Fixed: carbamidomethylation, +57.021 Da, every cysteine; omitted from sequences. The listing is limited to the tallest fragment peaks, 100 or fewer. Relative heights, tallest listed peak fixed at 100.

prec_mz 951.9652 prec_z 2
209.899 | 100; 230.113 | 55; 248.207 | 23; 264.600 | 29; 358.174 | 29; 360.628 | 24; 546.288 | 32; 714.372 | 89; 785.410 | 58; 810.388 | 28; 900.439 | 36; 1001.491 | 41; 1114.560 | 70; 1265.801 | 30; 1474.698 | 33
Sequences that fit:
#1 TQQASCLLTDAPAGVDQK, confident, 99%
Chemical formula: C78H131N23O30S; Monoisotopic mass: 1901.9153 Da; Precursor error: +0.3 ppm; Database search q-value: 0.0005; Order taken from the database: T1-Q2, S5-L7, P12-A13, G14-K18
Peak assignments: 230.113 = b2 | 358.174 = b3 | 546.288 = y5 | 714.372 = y7 | 785.410 = y8 | 900.439 = y9 | 1001.491 = y10 | 1114.560 = y11 | 1474.698 = y14

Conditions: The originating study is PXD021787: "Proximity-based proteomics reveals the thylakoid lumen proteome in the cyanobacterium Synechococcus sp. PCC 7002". Species in the dataset: Synechococcus sp. and Picosynechococcus sp. PCC 7002. Sample conditions: strain: PCC 7002; material: cells; medium: A+ medium, 37 °C, continuous light; treatment: biotin-phenol 2.5 mM 30 min then H2O2 10 mM 1 min (APEX2 labelling); extract: streptavidin enrichment of biotinylated proteins, on-bead trypsin digest. Protease used: trypsin. These spectra were measured on Q Exactive HF-X. The software merged each recognised isotope cluster into one peak at charge 1.